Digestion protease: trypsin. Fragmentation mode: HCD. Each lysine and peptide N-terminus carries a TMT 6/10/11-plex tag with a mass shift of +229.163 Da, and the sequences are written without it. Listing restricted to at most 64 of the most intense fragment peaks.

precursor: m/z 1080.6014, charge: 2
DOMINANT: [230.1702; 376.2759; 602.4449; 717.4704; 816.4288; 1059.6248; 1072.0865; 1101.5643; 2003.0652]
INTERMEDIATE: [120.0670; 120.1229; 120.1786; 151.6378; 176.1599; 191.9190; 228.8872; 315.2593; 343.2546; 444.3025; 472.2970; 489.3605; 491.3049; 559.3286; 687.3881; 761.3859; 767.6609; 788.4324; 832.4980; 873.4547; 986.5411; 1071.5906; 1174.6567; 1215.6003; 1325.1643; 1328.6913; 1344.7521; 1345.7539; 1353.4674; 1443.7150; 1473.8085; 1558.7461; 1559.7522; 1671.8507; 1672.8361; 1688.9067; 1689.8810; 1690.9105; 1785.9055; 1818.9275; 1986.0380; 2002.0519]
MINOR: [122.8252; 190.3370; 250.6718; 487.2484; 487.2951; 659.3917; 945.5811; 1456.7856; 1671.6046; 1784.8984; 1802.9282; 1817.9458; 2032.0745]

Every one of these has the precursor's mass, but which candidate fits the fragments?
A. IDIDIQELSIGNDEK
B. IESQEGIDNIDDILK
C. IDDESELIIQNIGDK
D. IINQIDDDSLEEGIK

B; IESQEGIDNIDDILK.

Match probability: 99%
Peak assignments: 230.17: whole tag | 315.26: a(1) | 343.25: b(1) | 376.28: y(1) | 444.30: a(2) | 472.30: b(2) | 489.36: y(2) | 559.33: b(3) | 602.44: y(3) | 659.39: a(4) | 687.39: b(4) | 717.47: y(4) | 788.43: a(5) | 816.43: b(5) | 832.50: y(5) | 873.45: b(6) | 945.58: y(6) | 986.54: b(7) | 1059.62: y(7) | 1071.59: precursor-H2O²⁺ | 1072.09: precursor-NH3²⁺ | 1101.56: b(8) | 1174.66: y(8) | 1215.60: b(9) | 1328.69: b(10) | 1344.75: y(10) | 1345.75: y(10) 13C | 1443.72: b(11) | 1456.79: y(11)-NH3 | 1473.81: y(11) | 1558.75: b(12) | 1559.75: b(12) 13C | 1688.91: y(13) | 1784.90: b(14) | 1785.91: b(14) 13C | 1817.95: y(14)